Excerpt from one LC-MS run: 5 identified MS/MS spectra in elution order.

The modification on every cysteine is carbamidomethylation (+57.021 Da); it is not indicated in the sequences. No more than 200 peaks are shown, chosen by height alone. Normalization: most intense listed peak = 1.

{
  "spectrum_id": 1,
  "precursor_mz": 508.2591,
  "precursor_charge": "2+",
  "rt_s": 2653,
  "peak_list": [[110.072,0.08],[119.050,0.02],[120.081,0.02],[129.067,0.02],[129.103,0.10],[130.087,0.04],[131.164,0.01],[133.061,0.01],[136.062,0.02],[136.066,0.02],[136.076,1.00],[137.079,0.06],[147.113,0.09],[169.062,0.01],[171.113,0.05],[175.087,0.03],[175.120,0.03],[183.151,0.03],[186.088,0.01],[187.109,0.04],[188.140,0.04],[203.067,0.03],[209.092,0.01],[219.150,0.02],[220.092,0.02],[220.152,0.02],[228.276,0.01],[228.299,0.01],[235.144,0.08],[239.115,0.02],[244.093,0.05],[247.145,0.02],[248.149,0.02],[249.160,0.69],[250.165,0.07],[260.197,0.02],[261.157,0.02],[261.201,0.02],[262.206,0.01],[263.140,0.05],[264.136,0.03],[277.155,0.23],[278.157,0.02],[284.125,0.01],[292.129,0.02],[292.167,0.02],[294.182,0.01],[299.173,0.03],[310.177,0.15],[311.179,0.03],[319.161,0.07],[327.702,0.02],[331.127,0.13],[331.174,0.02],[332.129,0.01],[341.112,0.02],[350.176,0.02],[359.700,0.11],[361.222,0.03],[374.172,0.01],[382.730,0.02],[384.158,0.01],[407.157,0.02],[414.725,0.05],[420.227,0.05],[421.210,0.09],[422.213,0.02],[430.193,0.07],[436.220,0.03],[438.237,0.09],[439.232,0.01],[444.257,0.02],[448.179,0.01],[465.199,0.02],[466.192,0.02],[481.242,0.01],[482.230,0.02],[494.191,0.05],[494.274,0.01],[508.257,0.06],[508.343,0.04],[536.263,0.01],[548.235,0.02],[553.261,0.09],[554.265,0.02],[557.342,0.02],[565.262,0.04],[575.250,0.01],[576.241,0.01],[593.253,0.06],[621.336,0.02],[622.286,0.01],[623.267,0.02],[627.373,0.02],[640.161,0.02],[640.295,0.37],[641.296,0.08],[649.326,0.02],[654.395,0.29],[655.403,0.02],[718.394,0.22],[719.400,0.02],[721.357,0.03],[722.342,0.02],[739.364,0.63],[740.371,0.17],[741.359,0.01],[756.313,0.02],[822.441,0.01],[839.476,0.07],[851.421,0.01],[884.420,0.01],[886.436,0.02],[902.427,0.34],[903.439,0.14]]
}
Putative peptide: IYVSDQYK
Probability: 0.99
Fragment ions:
immonium Y 136.08
a2+ 249.16
y6+ 739.36
y5+ 640.30
y7+ 902.43
b2+ 277.16
y6+ isotope 740.37
y2+ 310.18
y7+ isotope 903.44
int. SDQ 331.13
y1-H2O+ 129.10
y3-NH3+ 421.21
y4+ 553.26
y1+ 147.11
y3+ 438.24
int. YV-CO 235.14
y5+ isotope 641.30
int. VSDQ 430.19
a2+ isotope 250.17
parent++ 508.26
immonium Y isotope 137.08
y3-H2O+ 420.23
int. DQ 244.09
int. SDQY 494.19
int. YV 263.14
y1-NH3+ 130.09
int. VS 187.11
int. SD 203.07
y6-H2O+ 721.36
y2+ isotope 311.18
int. QY-CO 264.14
y4+ isotope 554.27
y2-H2O+ 292.17
b2+ isotope 278.16
int. YVSD 465.20
y3-NH3+ isotope 422.21
y5-NH3+ 623.27
y6-NH3+ 722.34
int. QY 292.13
int. DQY 407.16
int. SDQ isotope 332.13
y7-H2O+ 884.42
y5-H2O+ 622.29

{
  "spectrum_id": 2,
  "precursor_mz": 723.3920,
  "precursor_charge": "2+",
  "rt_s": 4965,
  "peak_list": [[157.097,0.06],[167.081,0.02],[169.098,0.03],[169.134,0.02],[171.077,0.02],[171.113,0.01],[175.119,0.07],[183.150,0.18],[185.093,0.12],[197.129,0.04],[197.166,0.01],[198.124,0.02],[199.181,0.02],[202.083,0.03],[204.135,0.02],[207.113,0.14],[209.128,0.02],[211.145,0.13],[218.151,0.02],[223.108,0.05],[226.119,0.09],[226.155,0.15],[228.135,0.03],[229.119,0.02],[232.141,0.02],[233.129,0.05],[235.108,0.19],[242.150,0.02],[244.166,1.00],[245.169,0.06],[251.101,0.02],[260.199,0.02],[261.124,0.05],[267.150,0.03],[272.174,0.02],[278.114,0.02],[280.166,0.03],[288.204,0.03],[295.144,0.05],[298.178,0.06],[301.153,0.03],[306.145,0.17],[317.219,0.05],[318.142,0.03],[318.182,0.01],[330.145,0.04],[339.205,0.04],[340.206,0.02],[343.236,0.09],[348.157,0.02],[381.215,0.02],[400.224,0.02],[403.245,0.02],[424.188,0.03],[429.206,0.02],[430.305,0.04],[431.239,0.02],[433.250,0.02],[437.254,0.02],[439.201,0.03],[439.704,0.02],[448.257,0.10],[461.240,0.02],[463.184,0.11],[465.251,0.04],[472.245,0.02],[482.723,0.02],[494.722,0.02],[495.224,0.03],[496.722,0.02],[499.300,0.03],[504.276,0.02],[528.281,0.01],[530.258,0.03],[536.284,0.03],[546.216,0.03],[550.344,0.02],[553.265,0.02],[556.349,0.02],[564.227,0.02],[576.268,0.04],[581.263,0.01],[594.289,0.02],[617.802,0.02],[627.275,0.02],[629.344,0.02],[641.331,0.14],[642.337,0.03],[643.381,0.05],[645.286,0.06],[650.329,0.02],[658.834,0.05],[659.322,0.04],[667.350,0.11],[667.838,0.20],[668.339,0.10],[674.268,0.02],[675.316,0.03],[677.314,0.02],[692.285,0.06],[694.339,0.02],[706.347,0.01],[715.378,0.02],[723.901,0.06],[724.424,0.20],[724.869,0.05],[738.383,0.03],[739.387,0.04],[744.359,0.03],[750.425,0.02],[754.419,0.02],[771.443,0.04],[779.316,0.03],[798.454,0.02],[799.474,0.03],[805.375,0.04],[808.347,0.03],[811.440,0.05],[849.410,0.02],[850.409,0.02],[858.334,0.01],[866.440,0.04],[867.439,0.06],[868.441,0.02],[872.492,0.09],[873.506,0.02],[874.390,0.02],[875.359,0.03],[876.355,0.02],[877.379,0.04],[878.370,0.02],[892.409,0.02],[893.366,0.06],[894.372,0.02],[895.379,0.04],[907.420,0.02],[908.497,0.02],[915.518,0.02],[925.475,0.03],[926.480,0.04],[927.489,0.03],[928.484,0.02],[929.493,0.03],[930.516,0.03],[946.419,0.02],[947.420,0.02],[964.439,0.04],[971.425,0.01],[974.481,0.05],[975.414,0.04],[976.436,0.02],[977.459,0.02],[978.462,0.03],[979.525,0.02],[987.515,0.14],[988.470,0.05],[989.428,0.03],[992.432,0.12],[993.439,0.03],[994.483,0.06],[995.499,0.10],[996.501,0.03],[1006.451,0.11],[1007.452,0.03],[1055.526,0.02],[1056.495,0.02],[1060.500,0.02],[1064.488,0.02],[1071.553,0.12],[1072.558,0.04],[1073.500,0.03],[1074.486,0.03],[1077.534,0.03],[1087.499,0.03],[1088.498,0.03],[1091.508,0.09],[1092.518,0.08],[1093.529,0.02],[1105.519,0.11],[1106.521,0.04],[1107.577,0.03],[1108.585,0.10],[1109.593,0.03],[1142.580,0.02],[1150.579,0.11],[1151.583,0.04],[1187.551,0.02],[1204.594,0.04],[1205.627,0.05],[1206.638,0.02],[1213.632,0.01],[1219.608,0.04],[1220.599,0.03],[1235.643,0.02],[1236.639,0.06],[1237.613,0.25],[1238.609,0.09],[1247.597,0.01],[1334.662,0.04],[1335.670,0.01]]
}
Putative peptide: LPQLQQAYSELR
Probability: 0.90
Fragment ions:
a2+ 183.15
b2+ 211.15
y5+ 667.35
y1+ 175.12
y8+ 994.48
y7+ 866.44
b3+ 339.21
y9+ 1107.58
y2+ 288.20
y6+ 738.38
b8-NH3+ 925.48
y8-NH3+ 977.46
b3+ isotope 340.21
y3-NH3+ 400.22
y10+ 1235.64
y7-NH3+ 849.41
y5-NH3+ 650.33
y7-NH3+ isotope 850.41
y4+ 504.28

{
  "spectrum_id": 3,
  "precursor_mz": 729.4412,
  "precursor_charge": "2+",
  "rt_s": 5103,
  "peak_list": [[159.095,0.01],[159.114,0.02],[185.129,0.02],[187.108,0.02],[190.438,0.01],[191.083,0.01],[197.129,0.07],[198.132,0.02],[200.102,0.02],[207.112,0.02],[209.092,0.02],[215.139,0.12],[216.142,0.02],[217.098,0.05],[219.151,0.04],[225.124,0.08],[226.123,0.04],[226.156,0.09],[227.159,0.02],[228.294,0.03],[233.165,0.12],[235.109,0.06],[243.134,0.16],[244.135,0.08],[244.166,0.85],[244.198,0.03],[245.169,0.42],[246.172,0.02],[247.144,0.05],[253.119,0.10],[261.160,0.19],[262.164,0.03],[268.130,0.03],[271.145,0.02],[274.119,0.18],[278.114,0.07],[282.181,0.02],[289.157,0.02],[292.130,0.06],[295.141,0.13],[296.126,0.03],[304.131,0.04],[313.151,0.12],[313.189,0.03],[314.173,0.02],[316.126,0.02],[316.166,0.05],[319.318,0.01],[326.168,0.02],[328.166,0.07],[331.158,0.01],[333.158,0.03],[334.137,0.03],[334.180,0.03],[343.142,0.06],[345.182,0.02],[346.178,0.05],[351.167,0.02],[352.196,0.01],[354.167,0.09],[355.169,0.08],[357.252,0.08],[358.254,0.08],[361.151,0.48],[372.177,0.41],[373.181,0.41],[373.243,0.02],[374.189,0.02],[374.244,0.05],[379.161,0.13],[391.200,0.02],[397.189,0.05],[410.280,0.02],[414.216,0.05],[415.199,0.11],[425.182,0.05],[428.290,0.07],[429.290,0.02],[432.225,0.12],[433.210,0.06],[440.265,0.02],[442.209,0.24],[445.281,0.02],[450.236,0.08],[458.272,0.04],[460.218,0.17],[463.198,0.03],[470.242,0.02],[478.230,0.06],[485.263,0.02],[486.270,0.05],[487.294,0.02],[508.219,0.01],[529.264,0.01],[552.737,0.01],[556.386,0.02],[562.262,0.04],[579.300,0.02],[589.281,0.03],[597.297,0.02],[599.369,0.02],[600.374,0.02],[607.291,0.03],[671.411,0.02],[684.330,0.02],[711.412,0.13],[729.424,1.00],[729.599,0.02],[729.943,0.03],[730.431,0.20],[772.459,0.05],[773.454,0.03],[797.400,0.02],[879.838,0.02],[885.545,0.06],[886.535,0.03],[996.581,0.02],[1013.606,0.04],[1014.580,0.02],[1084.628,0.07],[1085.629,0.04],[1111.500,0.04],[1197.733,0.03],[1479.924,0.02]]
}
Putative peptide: FLLAQITDKPALK
Probability: 0.90
Fragment ions:
b2+ 261.16
a2+ 233.17
y10+ 1084.63
y4+ 428.29
y8+ 885.55
y7+ 772.46
b3+ 374.24
y9+ 1013.61
y10+ isotope 1085.63
y11+ 1197.73
b2+ isotope 262.16
y9-NH3+ 996.58
y6+ 671.41
y5+ 556.39
y4-H2O+ 410.28
y4+ isotope 429.29
b4+ 445.28
y11++ 599.37

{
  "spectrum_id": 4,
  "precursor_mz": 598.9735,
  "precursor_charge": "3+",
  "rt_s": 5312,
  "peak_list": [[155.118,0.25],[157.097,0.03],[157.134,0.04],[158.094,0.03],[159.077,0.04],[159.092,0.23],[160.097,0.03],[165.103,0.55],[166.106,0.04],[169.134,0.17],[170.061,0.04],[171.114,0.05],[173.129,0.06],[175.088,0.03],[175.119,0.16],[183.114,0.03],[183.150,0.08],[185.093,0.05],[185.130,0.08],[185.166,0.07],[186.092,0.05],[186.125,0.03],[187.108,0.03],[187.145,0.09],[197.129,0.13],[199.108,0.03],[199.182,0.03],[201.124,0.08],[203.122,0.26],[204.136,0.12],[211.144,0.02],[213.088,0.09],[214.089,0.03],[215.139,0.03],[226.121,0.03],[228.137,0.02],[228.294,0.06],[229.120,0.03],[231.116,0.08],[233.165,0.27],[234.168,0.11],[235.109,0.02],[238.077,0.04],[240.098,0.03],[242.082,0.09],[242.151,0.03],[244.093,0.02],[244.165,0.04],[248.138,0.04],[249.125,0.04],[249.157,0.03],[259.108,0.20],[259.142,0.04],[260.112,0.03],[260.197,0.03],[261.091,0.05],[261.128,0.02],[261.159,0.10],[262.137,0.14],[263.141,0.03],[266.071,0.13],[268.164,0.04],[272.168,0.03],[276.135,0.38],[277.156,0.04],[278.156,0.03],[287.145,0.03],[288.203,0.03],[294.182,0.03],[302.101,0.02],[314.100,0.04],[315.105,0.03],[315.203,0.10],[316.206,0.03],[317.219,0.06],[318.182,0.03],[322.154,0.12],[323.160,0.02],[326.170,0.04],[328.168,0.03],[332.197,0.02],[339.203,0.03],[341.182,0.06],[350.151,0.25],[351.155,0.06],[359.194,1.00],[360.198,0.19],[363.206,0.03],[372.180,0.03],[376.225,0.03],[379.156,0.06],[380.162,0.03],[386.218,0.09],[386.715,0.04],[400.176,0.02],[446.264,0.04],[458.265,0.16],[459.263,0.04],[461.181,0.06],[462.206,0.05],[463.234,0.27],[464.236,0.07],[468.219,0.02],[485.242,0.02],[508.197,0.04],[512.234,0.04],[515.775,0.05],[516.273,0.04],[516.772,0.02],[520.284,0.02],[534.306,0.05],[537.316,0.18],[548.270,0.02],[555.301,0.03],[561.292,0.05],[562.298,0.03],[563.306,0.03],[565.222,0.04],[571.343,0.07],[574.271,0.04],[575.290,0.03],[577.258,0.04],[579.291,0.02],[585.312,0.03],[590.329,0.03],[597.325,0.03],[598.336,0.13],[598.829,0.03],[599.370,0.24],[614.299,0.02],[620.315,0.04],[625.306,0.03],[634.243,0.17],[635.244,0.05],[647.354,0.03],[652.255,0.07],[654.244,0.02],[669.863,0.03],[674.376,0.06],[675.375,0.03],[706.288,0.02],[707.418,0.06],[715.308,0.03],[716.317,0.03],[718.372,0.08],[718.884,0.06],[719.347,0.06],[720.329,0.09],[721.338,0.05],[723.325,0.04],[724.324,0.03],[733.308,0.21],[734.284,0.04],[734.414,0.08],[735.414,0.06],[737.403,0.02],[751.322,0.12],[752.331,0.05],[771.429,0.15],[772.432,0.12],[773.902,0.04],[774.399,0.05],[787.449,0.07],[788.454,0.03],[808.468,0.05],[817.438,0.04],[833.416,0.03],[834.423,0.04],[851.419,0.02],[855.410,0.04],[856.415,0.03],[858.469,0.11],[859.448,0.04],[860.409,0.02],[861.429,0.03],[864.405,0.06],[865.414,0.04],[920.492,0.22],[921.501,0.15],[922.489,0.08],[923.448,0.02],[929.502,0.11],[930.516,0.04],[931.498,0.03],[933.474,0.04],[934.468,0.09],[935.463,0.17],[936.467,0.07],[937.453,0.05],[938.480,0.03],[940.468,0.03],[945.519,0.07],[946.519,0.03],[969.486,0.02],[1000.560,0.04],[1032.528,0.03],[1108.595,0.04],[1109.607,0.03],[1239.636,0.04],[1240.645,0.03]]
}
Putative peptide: VMEPVMYKEIEEIGK
Probability: 0.90
Fragment ions:
a2+ 203.12
y2+ 204.14
y12++ 718.37
b2+ 231.12
y8+ 945.52
y3+ 317.22
y13-NH3++ 774.40
y13-H2O++ 773.90
y10+ 1239.64
y9+ 1108.60
y10++ 620.32
y4+ 446.26
y7+ 817.44
y9+ isotope 1109.61
y2-H2O+ 186.13
y10+ isotope 1240.65
y8+ isotope 946.52
y11++ 669.86
y2-NH3+ 187.11

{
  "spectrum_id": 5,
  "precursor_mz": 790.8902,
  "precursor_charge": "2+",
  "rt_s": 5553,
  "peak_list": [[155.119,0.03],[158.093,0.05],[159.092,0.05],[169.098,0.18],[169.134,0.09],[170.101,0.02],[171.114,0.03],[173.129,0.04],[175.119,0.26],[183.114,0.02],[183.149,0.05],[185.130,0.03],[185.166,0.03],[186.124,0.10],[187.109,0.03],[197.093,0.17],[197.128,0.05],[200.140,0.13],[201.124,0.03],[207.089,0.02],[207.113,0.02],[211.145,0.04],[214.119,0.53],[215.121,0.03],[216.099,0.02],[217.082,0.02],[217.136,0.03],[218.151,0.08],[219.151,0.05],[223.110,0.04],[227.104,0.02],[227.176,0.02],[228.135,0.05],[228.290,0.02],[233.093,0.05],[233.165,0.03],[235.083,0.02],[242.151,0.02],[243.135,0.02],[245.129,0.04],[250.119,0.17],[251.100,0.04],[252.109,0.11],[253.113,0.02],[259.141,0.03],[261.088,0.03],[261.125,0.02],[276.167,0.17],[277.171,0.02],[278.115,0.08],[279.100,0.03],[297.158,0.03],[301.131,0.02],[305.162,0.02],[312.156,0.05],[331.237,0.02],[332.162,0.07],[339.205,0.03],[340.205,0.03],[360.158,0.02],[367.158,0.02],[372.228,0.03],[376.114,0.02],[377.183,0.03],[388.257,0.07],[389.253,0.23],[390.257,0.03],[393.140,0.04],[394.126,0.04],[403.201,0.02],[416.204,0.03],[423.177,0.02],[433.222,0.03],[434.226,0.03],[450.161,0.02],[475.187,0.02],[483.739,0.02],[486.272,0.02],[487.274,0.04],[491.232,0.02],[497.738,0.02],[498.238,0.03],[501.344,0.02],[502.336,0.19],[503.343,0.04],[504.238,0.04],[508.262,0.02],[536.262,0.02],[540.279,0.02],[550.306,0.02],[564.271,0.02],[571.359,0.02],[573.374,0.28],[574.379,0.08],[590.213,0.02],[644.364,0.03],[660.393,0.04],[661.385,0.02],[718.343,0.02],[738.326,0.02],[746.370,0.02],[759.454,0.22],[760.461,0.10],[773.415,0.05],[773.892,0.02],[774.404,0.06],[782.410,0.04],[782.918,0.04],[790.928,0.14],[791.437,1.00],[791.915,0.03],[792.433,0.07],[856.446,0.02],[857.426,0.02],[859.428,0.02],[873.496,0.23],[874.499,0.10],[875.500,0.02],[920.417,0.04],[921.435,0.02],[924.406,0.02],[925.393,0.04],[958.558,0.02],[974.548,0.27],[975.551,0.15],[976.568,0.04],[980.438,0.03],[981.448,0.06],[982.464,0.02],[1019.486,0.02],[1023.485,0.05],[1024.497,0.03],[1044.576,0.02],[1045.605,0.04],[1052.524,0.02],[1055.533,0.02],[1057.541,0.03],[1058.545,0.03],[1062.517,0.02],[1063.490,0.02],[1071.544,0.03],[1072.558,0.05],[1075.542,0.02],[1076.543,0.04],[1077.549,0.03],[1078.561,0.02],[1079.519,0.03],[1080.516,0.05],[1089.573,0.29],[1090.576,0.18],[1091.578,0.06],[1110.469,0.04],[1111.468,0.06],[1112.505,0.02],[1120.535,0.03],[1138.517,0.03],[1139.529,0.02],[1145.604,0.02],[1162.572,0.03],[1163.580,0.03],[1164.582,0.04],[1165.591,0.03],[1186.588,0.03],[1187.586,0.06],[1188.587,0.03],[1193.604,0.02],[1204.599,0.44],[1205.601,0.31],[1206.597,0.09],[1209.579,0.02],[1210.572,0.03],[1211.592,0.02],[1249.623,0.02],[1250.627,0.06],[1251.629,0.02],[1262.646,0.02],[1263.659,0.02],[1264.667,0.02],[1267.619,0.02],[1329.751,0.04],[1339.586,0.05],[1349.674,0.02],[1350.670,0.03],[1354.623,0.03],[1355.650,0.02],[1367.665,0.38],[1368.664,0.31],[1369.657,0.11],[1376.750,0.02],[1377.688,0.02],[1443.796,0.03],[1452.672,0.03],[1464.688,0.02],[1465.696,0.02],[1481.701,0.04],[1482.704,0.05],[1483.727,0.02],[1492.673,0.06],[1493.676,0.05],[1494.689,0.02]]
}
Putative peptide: VNYDDTNWALLTR
Probability: 0.99
Fragment ions:
b2+ 214.12
y10+ 1204.60
y11+ 1367.67
y10+ isotope 1205.60
y11+ isotope 1368.66
y9+ 1089.57
y5+ 573.37
y8+ 974.55
y1+ 175.12
y3+ 389.25
y7+ 873.50
y6+ 759.45
y4+ 502.34
y9+ isotope 1090.58
b2-NH3+ 197.09
int. NY-CO 250.12
y2+ 276.17
y8+ isotope 975.55
y11+ 2nd isotope 1369.66
a2+ 186.12
y7+ isotope 874.50
y6+ isotope 760.46
y10+ 2nd isotope 1206.60
int. NY 278.12
y5+ isotope 574.38
y9+ 2nd isotope 1091.58
immonium W 159.09
y1-NH3+ 158.09
y12+ isotope 1482.70
y4+ isotope 503.34
y12+ 1481.70
int. YDD 394.13
int. NYD 393.14
b3+ 377.18
y3+ isotope 390.26
int. YD 279.10
y2-NH3+ 259.14
b2+ isotope 215.12
y10-H2O+ 1186.59
int. AL 185.13
y3-NH3+ 372.23
int. TN 216.10
int. DT 217.08
b4-NH3+ 475.19
b3-NH3+ 360.16
y12-NH3+ 1464.69
y2+ isotope 277.17
y12-NH3+ isotope 1465.70
y7+ 2nd isotope 875.50
int. NW 301.13
int. LL 227.18
b5-NH3+ 590.21
Apparently also in the isolation window: HNGNISLEDVIGIAK, charge 2, m/z 790.43; its peaks: y2+ 218.15, b2+ 252.11, y3+ 331.24, y4+ 388.26, b4+ 423.18, y5+ 501.34, b5+ 536.26, b10+ 1079.52, b12+ 1249.62

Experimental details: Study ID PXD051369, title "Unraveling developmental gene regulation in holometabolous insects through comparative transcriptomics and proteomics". Sample from Bombyx mori. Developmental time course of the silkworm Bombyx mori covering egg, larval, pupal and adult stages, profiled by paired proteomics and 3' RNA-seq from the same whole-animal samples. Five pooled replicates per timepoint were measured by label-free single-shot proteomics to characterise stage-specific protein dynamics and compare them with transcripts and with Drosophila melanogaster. The sample: material: whole animal; time: pupa, day 3 post-pupation; stage: pupa. Proteins were subjected to digestion with trypsin. The spectra come from Orbitrap Exploris 480, and fragmentation was by HCD.